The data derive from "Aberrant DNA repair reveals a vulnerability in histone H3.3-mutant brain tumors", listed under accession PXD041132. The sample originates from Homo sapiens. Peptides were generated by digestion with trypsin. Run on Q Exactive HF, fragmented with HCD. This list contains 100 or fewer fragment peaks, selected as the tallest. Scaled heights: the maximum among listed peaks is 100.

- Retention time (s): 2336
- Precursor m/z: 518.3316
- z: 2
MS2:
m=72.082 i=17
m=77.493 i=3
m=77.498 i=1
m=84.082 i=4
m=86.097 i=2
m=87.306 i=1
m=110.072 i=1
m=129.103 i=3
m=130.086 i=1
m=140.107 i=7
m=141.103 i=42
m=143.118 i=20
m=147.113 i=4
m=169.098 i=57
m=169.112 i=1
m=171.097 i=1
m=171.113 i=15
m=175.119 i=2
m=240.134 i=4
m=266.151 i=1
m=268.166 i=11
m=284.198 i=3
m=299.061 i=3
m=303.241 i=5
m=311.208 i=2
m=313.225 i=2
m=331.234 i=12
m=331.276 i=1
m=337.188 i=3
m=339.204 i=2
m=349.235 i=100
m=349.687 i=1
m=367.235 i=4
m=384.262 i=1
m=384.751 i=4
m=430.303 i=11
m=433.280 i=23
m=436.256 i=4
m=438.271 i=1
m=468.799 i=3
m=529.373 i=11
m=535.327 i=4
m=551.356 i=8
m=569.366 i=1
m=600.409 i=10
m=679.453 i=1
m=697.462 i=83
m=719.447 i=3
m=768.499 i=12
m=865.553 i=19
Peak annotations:
| m/z | ion |
|---|---|
| 349.235 | y6++ |
| 697.462 | y6 |
| 169.098 | AP internal |
| 141.103 | AP-CO internal |
| 433.280 | y8++ |
| 143.118 | a2 |
| 865.553 | y8 |
| 72.082 | imm V |
| 171.113 | b2 |
| 331.234 | y2 |
| 768.499 | y7 |
| 430.303 | y3 |
| 529.373 | y4 |
| 268.166 | b3 |
| 600.409 | y5 |
| 551.356 | PAVVK[Propionyl] internal |
| 367.235 | PAVV internal |
| 147.113 | y1 |
| 240.134 | APA internal |
| 535.327 | PAPAVV internal |
| 384.751 | y7++ |
| 84.082 | imm K-NH3 |
| 436.256 | b5 |
| 284.198 | VK[Propionyl] internal |
| 337.188 | APAP internal |
| 129.103 | y1-H2O |
| 468.799 | y9++ |
| 311.208 | a4 |
| 339.204 | b4 |
| 313.225 | y2-H2O |
| 130.086 | y1-NH3 |
| 266.151 | PAP internal |
ID: VAPAPAVVK[Propionyl]K (probable)
Monoisotopic mass: 1034.6488 Da; Backbone bonds with an ion: 9 of 9; Order not shown by the fragments: none